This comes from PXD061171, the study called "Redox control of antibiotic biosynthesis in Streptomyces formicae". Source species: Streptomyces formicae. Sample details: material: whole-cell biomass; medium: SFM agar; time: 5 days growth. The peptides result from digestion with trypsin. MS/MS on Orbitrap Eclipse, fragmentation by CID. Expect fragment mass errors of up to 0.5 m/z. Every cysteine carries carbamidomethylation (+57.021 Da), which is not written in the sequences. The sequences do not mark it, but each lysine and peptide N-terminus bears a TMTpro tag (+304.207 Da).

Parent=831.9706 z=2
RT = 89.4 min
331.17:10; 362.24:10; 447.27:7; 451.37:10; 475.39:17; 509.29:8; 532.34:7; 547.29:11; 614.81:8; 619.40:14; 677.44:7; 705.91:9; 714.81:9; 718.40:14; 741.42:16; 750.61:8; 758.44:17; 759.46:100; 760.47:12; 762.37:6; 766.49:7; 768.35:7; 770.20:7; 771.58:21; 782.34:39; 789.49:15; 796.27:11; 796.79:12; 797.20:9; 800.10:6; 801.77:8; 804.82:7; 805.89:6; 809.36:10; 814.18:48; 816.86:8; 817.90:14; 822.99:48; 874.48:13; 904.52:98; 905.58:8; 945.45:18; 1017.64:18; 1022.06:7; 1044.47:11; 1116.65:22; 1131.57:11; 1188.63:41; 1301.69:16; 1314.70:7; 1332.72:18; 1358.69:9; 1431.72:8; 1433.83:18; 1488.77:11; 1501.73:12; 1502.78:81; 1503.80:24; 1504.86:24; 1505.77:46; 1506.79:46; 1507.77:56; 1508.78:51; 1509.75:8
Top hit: GLGSVADIVSEVGR (secure)
Molecular formula: C65[13C]7H124N18[15N]2O24
Calculated monoisotopic mass: 1661.9273 Da
Precursor error: -0.4 ppm
Matched intensity: 48%
Bonds covered: 12 of 13
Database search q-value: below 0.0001
Source protein: Exoenzymes regulatory protein AepA in lipid-linked oligosaccharide synthesis cluster (KY5_0439c, A0A291Q1R6)
Organism: Streptomyces formicae
Precursor neutral mass: 1661.927 Da
Stretches of unproven order: S10-E11
Ions assigned:
- y3+, 331.17
- y5+, 547.29
- y7+, 759.46
- y8+, 874.48
- y9+, 945.45
- y10+, 1044.47
- y11+, 1131.57
- y12+, 1188.63
- y13+, 1301.69
- b1+, 362.24
- b2+, 475.39
- b3+, 532.34
- b4+, 619.40
- b5+, 718.40
- b6+, 789.49
- b7+, 904.52
- b8+, 1017.64
- b9+, 1116.65
- b11+, 1332.72
- b12+, 1431.72
- b13+, 1488.77
- y7-H2O+, 741.42
- b6-H2O+, 771.58
- b11-H2O+, 1314.70
- a2+, 447.27
- prec-H2O++, 822.99
- y7+ isotope, 760.47
- b7+ isotope, 905.58